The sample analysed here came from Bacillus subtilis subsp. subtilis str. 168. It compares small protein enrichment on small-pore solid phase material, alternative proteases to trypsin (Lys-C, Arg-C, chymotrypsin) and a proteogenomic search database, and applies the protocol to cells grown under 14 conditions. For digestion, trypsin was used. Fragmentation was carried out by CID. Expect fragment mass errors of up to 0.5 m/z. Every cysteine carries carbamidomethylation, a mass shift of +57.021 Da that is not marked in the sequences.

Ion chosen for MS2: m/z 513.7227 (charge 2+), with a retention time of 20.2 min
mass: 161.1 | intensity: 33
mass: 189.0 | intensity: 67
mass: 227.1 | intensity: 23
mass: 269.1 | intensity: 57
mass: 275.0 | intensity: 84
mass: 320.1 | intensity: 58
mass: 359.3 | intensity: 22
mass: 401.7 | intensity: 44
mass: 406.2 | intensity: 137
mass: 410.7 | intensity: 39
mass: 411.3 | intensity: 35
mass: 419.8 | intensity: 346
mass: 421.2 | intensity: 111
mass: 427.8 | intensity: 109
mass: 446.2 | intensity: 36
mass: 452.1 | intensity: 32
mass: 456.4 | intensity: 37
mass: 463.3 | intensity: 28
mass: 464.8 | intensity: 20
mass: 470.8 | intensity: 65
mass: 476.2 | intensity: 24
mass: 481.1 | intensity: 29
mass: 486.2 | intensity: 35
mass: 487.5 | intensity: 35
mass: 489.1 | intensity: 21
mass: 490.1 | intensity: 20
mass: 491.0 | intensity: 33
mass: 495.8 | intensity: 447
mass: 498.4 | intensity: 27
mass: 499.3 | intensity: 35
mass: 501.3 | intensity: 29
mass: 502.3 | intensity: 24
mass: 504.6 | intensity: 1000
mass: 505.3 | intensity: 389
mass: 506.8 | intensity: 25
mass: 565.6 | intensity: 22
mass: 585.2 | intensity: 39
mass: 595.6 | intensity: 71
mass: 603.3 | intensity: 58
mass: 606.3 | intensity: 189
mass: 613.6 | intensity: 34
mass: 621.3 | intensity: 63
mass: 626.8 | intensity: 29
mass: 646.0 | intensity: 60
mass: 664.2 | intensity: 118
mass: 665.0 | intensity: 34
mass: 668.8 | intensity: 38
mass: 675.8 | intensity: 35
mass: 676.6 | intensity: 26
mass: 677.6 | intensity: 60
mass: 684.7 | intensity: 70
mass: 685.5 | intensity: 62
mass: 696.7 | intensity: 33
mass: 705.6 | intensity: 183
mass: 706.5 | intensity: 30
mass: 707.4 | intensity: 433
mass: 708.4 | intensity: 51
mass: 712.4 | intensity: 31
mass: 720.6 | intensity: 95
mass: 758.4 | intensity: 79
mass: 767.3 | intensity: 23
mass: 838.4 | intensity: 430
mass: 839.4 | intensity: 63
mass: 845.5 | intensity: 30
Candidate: GMMTTVHSY (prob. 0.99)
Modifications: none; Precursor mass error: -0.2 ppm; Backbone bonds with an ion: 7 of 8; Order taken from the database: G1-M2
Peak assignments:
269.1: y2
406.2: y3
505.3: y4
606.3: y5
707.4: y6
838.4: y7
419.8: y7++
189.0: b2
320.1: b3
421.2: b4
621.3: b6
758.4: b7
845.5: b8
603.3: b6-H2O
161.1: a2
504.6: parent-H2O++
708.4: y6 M+1
839.4: y7 M+1